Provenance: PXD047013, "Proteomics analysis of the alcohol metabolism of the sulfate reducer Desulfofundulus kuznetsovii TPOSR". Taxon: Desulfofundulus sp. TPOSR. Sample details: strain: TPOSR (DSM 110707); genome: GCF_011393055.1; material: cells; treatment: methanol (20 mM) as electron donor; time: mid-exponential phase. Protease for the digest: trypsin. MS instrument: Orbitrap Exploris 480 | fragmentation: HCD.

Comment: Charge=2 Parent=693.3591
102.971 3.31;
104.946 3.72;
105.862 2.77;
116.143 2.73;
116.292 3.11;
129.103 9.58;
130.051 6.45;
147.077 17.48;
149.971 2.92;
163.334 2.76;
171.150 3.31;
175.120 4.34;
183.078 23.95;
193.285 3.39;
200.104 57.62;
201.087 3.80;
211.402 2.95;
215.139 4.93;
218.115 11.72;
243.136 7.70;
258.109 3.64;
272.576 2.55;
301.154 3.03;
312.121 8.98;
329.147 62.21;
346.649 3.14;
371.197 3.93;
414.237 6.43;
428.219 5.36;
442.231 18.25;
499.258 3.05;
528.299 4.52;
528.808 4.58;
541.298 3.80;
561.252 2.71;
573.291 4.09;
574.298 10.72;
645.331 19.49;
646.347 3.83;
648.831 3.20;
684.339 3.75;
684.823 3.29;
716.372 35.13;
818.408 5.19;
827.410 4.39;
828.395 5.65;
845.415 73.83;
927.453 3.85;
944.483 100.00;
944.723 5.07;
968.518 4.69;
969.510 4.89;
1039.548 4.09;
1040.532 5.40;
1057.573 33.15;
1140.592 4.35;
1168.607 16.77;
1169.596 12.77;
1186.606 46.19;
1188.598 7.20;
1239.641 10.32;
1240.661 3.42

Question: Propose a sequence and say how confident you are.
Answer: AQEIVEAARAEAQ
Confidence: 99%
Close rivals: none in contention

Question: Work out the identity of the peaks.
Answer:
  130.05 y1-17
  147.08 y1
  183.08 b2-17
  200.10 b2
  201.09 y2-17
  215.14 internal EI-28
  218.12 y2
  243.14 internal EI
  258.11 internal QE
  301.15 a3
  312.12 b3-17
  329.15 b3
  371.20 internal QEI
  414.24 a4
  442.23 b4
  541.30 b5
  574.30 y5
  645.33 y6
  648.83 y12-18(2+)
  716.37 y7
  827.41 y8-18
  828.40 y8-17
  845.42 y8
  927.45 y9-17
  944.48 y9
  968.52 b9
  1039.55 b10
  1040.53 y10-17
  1057.57 y10
  1168.61 b11
  1169.60 y11-17
  1186.61 y11
  1239.64 b12

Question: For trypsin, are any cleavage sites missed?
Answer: 1, namely after R9.

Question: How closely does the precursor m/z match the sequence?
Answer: Error +6.5 ppm vs. calculated m/z 693.3546.

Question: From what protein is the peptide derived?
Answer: ATP synthase subunit b (atpF, A0A1M6HP03, Desulfofundulus thermosubterraneus), residues 90 to 102.